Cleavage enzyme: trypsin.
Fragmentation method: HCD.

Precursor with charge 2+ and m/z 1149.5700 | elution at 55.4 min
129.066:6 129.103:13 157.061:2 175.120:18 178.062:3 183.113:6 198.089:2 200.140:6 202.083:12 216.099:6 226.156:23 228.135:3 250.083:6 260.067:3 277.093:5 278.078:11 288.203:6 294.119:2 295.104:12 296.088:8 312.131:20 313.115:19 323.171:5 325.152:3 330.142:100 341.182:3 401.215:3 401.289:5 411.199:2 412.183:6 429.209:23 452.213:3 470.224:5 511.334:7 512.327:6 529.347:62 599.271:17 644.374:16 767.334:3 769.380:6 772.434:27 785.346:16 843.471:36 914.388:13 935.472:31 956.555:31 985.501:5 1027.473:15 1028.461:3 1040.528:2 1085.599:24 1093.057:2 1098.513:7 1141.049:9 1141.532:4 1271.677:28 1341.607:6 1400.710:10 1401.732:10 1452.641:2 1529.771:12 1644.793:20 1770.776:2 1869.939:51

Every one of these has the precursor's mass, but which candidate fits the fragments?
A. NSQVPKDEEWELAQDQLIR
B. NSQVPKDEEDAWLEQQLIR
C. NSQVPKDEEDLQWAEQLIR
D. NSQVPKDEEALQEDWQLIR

Best fit: A

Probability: 99%
Peak labels: 175.120 -> y1+, 198.089 -> int(SQ-H2O), 200.140 -> int(QV-CO), 202.083 -> b2+, 216.099 -> int(SQ), 226.156 -> int(PK), 228.135 -> int(QV), 288.203 -> y2+, 312.131 -> b3-H2O+, 313.115 -> b3-NH3+, 330.142 -> b3+, 341.182 -> int(PKD), 401.215 -> a4+, 401.289 -> y3+, 411.199 -> b4-H2O+, 412.183 -> b4-NH3+, 429.209 -> b4+, 470.224 -> int(PKDE), 511.334 -> y4-H2O+, 529.347 -> y4+, 599.271 -> int(PKDEE), 644.374 -> y5+, 769.380 -> b7+, 772.434 -> y6+, 785.346 -> int(PKDEEW), 843.471 -> y7+, 935.472 -> y15++, 956.555 -> y8+, 1027.473 -> b9+, 1040.528 -> y17-NH3++, 1085.599 -> y9+, 1271.677 -> y10+, 1400.710 -> y11+, 1529.771 -> y12+, 1644.793 -> y13+, 1869.939 -> y15+